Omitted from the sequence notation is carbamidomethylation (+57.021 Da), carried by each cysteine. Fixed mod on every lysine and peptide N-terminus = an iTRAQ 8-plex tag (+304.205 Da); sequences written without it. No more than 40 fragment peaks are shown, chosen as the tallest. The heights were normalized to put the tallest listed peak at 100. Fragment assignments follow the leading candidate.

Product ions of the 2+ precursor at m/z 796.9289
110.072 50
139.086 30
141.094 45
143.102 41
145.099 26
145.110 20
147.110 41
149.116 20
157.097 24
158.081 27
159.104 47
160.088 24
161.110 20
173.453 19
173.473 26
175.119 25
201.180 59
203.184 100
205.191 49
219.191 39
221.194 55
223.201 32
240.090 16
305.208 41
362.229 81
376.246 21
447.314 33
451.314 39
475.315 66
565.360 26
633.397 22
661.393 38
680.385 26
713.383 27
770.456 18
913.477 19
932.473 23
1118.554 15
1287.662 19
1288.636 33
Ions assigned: 110.07 -> imm H | 305.21 -> whole tag | 362.23 -> b1 | 447.31 -> a2 | 451.31 -> y1 | 475.32 -> b2 | 565.36 -> y2 | 633.40 -> a3 | 661.39 -> b3 | 680.39 -> y3 | 913.48 -> b5 | 932.47 -> y5 | 1118.55 -> y6
Best candidate: GIWHN[+0.9840]DNK
Match confidence: 0.98
Modified residues: deamidation on N5 | Chemical formula: C57[13C]14H109N19[15N]2O20 | Calculated mass: 1591.8568 Da | Error: -8.5 ppm | Intensity explained: 35% | Observed mass: 1591.843 Da | Order not fixed by the main ion series: H4-N5

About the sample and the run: Taxon: Sus scrofa domesticus. The sample: run type: fraction series; strain: Duroc x Landrace x Large White crossbred; material: longissimus dorsi skeletal muscle; multiplexed diets: control (1.31% lysine), lysine deficiency (0.83% lysine), lysine rescue, pooled reference; fraction: 12. The protease used was trypsin. The spectra come from Orbitrap Fusion, and fragmentation was by HCD.